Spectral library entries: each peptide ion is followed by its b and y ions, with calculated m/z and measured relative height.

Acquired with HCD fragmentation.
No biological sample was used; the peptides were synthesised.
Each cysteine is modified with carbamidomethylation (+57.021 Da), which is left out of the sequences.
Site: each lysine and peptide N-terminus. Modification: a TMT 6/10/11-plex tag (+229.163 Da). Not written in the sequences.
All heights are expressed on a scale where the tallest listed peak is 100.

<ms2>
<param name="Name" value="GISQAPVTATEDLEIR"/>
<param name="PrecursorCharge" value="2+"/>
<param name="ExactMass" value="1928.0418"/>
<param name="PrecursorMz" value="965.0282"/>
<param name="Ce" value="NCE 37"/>
<masses>175.119 287.192 288.203 400.276 417.246 487.308 530.330 615.366 645.357 686.403 721.878 774.399 783.456 875.447 882.525 946.484 983.572 1047.532 1054.609 1146.600 1155.657 1243.653 1284.700 1314.690 1399.727 1442.749 1512.811 1529.781 1641.853 1642.865</masses>
<heights>84 100 74 37 5 32 76 77 17 71 2 5 6 6 17 9 9 11 6 4 2 45 2 16 10 4 2 13 3 4</heights>
<assignment>"y1" "b1" "y2" "b2" "y3" "b3" "y4" "b4" "y5" "b5" "y13 2+" "y6" "b6" "y7" "b7" "y8" "b8" "y9" "b9" "y10" "b10" "y11" "b11" "y12" "b12" "y13" "b13" "y14" "b14" "y15"</assignment>
</ms2>

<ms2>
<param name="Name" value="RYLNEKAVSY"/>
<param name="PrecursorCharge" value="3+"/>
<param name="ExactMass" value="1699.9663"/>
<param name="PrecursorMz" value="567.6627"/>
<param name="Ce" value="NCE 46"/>
<masses>182.081 193.639 269.113 275.171 331.713 386.271 388.734 453.256 549.335 631.885 662.419 667.403 760.453 776.462 796.477 905.504</masses>
<heights>75 25 35 7 6 33 19 54 8 26 14 10 28 22 7 100</heights>
<assignment>"y1" "b1 2+" "y2" "b2 2+" "b3 2+" "b1" "b4 2+" "b5 2+" "b2" "b6 2+" "b3" "b7 2+" "b9 2+" "b4" "y5" "b5"</assignment>
</ms2>

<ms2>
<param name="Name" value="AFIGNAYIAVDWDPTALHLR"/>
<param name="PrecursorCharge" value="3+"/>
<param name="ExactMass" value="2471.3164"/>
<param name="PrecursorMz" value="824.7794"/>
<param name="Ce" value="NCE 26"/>
<masses>175.119 288.203 301.207 404.245 425.262 448.276 461.759 538.346 554.799 561.360 609.383 612.312 618.381 661.846 697.365 710.431 732.424 803.461 807.484 922.510 966.525 1079.609 1108.590 1149.610 1150.646 1223.617 1249.714 1322.685 1364.741 1393.722 1506.806 1665.847</masses>
<heights>13 4 4 19 8 6 3 5 3 9 7 1 7 2 2 5 26 85 100 23 74 17 23 2 19 37 4 18 11 23 5 4</heights>
<assignment>"y1" "y2" "b1" "y7 2+" "y3" "b2" "y8 2+" "y4" "y9 2+" "b3" "y5" "y10 2+" "b4" "y11 2+" "y12 2+" "y6" "b5" "b6" "y7" "y8" "b7" "b8" "y9" "b19 2+" "b9" "y10" "b10" "y11" "b11" "y12" "y13" "b13"</assignment>
</ms2>